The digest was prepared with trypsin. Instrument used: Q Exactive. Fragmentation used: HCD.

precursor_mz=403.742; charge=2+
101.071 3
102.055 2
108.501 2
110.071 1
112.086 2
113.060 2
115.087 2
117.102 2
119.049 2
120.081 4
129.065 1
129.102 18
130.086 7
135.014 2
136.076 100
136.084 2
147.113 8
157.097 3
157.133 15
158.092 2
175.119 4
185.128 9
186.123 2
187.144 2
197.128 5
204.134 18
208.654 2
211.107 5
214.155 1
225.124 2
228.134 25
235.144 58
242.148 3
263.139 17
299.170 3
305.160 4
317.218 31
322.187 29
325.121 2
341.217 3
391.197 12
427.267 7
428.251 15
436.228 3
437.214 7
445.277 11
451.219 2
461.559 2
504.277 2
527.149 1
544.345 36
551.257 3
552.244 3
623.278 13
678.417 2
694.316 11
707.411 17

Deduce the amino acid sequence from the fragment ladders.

Precursor m/z = 403.742, charge = 2+, neutral mass = 805.469 Da.

y ions in order from the C-terminus, measured from water plus a proton (19.018):
y1 147.113: +128.095 = K
y2 204.134: +57.021 = G
y3 317.218: +113.084 = L/I
y4 445.277: +128.059 = Q
y5 544.345: +99.068 = V
y6 707.411: +163.066 = Y
From the last y ion up to MH+: 99.07 = V

The matching peptide is VYVQLGK; 805.470 Da is its calculated mass. The mass differences alone cannot distinguish L from I.

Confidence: 0.99
Marked peaks: 147.11 (y1 +K), 204.13 (y2 +G), 317.22 (y3 +L), 445.28 (y4 +Q), 544.35 (y5 +V), 707.41 (y6 +Y), 263.14 (b2 +VY), 129.10 (y1-H2O), 130.09 (y1-NH3), 186.12 (y2-H2O), 427.27 (y4-H2O), 428.25 (y4-NH3), 235.14 (a2), 214.16 (internal QL-CO), 228.13 (internal VQ), 242.15 (internal QL), 299.17 (internal QLG), 341.22 (internal VQL), 391.20 (internal YVQ), 101.07 (Imm-Q), 136.08 (Imm-Y)
Another precursor seems to contribute: LAADDFR (2+), giving 175.12 (y1), 185.13 (b2), 322.19 (y2), 437.21 (y3), 552.24 (y4), 623.28 (y5), 694.32 (y6)